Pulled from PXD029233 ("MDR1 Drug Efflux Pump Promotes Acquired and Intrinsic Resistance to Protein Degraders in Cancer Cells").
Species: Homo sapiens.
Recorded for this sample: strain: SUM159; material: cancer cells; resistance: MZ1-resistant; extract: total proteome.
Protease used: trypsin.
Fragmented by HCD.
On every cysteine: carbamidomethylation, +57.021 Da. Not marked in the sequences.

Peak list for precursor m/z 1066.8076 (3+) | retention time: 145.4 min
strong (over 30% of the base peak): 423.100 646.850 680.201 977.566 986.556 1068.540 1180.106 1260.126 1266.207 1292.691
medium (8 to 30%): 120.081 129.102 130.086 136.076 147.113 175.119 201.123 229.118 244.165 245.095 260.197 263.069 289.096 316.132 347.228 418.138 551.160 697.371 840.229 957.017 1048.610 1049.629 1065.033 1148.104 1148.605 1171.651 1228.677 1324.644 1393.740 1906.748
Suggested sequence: M(ox)DCQECPEGYRVTYTPM(ox)APGSYLISIK
Certainty: fairly confident, 90%
Chemical formula: C137H212N34O46S4
Calculated monoisotopic mass: 3197.4178 Da
Precursor mass error: -5.3 ppm
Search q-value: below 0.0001
Order not shown by the fragments: M1-D2, P7-Y10, R11-Y14, P16-M17, P19-I24
Annotation:
129.102	y1-18
130.086	y1-17
136.076	Imm-Y
147.113	y1
201.123	int VT
245.095	int PM(ox)
260.197	y2
263.069	b2
289.096	int CQ
316.132	int PM(ox)A
347.228	y3
418.138	int CQE
423.100	b3
551.160	b4
646.850	y12^2
680.201	b5
697.371	y13^2
840.229	b6
957.017	y17^2
977.566	y9
1048.610	y10
1148.104	y21-64^2
1148.605	y21-64^2 isotope
1180.106	y21^2
1260.126	y22^2
1292.691	y12
1324.644	y23^2
1393.740	y13
1906.748	b15